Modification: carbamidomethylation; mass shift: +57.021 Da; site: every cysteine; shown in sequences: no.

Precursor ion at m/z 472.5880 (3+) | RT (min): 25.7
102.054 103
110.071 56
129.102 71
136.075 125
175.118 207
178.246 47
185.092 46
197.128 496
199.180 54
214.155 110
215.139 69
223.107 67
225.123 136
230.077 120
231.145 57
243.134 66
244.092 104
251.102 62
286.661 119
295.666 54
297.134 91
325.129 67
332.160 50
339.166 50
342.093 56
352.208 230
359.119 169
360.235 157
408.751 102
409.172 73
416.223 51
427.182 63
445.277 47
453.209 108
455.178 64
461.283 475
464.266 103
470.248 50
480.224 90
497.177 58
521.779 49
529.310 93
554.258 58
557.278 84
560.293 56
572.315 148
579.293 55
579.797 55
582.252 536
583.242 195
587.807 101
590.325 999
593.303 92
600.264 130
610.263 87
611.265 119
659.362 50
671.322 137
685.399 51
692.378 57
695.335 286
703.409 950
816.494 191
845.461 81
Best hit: QLDNEIIETGKR
Confidence: 99%
PTMs: none; Formula: C59H102N18O22; Explained intensity: 68%; Cleavages seen: 7 of 11; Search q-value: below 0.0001; Source protein: Ribonuclease Y (rny, A0A2M8TSH2); Measured neutral mass: 1414.742 Da; Residues the ladder does not order: Q1-L2, D3-E5, G10-K11
Ion assignments: immonium E = 102.054, y1 = 175.118, a2 = 214.155, internal EI-CO = 215.139, b2-NH3 = 225.123, internal DN = 230.077, y4 2+ = 231.145, internal EI = 243.134, internal NE = 244.092, y5-H2O 2+ = 286.661, y5 2+ = 295.666, b3-H2O = 339.166, y6 2+ = 352.208, internal DNE = 359.119, y3 = 360.235, y7 2+ = 408.751, b4-H2O = 453.209, y4 = 461.283, y8-H2O 2+ = 464.266, y9-NH3 2+ = 521.779, y5-H2O = 572.315, y10-NH3 2+ = 579.293, y10-NH3 2+ 13C = 579.797, b5-H2O = 582.252, y10 2+ = 587.807, y5 = 590.325, b5 = 600.264, y6-H2O = 685.399, b6-H2O = 695.335, y6 = 703.409, y7 = 816.494

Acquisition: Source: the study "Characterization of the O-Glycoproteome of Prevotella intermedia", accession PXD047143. Organism of origin: Prevotella intermedia ATCC 25611 = DSM 20706. The sample: strain: ATCC 25611. Digestion: trypsin. MS instrument: Orbitrap Fusion Lumos.